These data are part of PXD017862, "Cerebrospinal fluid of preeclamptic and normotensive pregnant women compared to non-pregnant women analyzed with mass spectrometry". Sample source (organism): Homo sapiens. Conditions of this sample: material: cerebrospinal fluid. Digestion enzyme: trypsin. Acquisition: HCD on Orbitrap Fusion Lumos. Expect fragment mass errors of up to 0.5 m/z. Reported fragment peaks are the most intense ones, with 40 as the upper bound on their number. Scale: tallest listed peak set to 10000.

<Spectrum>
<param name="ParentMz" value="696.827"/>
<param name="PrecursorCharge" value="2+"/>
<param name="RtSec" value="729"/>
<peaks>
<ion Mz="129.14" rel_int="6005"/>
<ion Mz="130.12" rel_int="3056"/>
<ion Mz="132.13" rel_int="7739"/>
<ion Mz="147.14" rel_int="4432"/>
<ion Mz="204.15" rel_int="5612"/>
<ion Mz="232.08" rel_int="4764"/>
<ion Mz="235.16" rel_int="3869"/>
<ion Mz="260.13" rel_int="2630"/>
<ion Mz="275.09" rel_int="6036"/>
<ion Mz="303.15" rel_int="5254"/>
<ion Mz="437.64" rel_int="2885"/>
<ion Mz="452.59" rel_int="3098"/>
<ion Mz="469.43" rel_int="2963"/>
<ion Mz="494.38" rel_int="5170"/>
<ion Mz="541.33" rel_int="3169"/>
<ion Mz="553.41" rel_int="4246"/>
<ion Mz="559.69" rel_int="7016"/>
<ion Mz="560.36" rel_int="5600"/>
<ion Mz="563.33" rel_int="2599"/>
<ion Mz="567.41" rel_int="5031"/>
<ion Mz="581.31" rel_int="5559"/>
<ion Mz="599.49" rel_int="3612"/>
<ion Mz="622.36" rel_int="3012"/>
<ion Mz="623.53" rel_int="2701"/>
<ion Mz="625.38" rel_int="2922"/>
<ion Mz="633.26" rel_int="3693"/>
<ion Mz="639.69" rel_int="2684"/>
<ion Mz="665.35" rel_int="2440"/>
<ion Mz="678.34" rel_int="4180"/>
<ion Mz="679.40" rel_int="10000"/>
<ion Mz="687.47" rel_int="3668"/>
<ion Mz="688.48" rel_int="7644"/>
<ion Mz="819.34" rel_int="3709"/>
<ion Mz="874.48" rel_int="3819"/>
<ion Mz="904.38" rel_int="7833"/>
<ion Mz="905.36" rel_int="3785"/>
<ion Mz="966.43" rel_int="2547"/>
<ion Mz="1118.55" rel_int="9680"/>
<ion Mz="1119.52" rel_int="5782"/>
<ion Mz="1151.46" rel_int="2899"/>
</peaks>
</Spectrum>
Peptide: NC[Carbamidomethyl]PFHDQPHLK
Match probability: 0.99
Close rivals: none
Modifications: carbamidomethylation on C2; Formula: C61H89N19O17S; Monoisotopic mass: 1391.6405 Da; Matched intensity: 31%; From protein: Cystatin-C (CST3, P01034); Location: 108-118; Measured neutral mass: 1391.639 Da; Residues whose order the peaks leave open: P3-F4, H5-D6, P8-H9
Interpreted peaks: [(147.14, "y1+"), (260.13, "y2+"), (494.38, "y4+"), (622.36, "y5+"), (874.48, "y7+"), (437.64, "y7++"), (1118.55, "y9+"), (639.69, "y10++"), (275.09, "b2+"), (567.41, "b9++"), (129.14, "y1-H2O+"), (1119.52, "y9+ iso1")]